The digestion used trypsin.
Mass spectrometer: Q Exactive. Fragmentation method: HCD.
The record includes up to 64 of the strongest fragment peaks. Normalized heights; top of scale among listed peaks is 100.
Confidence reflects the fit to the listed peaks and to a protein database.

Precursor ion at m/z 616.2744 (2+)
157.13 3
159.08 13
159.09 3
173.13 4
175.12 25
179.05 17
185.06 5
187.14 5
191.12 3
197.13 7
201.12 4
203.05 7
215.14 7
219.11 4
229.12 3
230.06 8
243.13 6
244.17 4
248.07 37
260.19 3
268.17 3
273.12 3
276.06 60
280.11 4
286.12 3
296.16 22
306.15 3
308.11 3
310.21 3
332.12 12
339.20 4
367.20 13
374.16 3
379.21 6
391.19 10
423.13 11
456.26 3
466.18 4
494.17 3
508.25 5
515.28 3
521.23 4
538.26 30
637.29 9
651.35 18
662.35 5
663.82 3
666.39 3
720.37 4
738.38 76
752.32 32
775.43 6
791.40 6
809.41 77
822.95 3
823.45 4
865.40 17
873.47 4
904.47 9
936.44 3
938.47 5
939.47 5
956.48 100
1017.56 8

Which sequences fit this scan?
- N[Deamidated]C[Carbamidomethyl]FASLFTDR | 99%

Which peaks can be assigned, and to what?
175.12 y1; 391.19 y3; 538.26 y4; 651.35 y5; 738.38 y6; 809.41 y7; 956.48 y8; 276.06 b2; 423.13 b3; 494.17 b4; 273.12 y2-NH3; 374.16 y3-NH3; 521.23 y4-NH3; 720.37 y6-H2O; 791.40 y7-H2O; 938.47 y8-H2O; 248.07 a2; 466.18 a4; 159.08 internal AS; 173.13 internal SL-CO; 191.12 internal FA-CO; 201.12 internal SL; 219.11 internal FA; 280.11 internal C[Carbamidomethyl]F-CO; 306.15 internal FAS; 308.11 internal C[Carbamidomethyl]F

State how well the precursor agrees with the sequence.
The theoretical value, m/z 616.2742, yields a relative error of +0.3 ppm.

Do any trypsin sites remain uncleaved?
No, none.

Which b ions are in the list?
b2, b3 and b4.

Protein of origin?
Phosphoenolpyruvate synthase (ppsA, O67899), residues 164 to 173.